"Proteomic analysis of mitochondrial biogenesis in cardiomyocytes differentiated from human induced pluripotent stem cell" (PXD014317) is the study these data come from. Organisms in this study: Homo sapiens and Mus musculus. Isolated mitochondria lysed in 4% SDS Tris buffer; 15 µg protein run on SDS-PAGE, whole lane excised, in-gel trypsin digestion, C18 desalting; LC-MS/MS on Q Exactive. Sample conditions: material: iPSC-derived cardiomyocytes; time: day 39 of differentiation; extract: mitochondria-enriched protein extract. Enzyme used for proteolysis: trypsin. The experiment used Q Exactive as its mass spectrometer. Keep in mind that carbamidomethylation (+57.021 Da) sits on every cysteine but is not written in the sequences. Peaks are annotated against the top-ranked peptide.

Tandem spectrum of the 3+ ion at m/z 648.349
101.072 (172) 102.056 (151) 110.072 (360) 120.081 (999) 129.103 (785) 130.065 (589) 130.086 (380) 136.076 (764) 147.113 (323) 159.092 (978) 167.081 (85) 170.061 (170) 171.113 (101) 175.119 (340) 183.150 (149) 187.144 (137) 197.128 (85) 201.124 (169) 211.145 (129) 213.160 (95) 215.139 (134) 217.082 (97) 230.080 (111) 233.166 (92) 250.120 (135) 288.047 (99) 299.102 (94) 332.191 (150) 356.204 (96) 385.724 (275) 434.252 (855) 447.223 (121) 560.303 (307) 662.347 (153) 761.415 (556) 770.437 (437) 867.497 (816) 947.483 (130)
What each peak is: 147.113 = y1 +K; 332.191 = y4 +GGA; 447.223 = y5 +D; 560.303 = y6 +I; 770.437 = y8 +PI; 385.724 = y8^2; 867.497 = y9 +P; 434.252 = y9^2; 662.347 = b6; 761.415 = b7 +V; 947.483 = b8 +W; 129.103 = y1-H2O; 130.086 = y1-NH3; 201.124 = y2-NH3; 183.150 = PI-CO internal; 211.145 = PI internal; 213.160 = LV internal; 102.056 = imm E; 120.081 = imm F; 159.092 = imm W
Proposed peptides:
1. KDSAFLVWEPPIIDGGAK (0.99)
Modifications: none
Elemental formula: C91H139N21O26
Theoretical neutral mass: 1942.0200 Da
Bonds covered: 9 of 17
Protein: Titin (TTN, Q8WZ42)
Protein's organism: Homo sapiens
Order taken from the database: K1-L6, P11-I12, G15-A17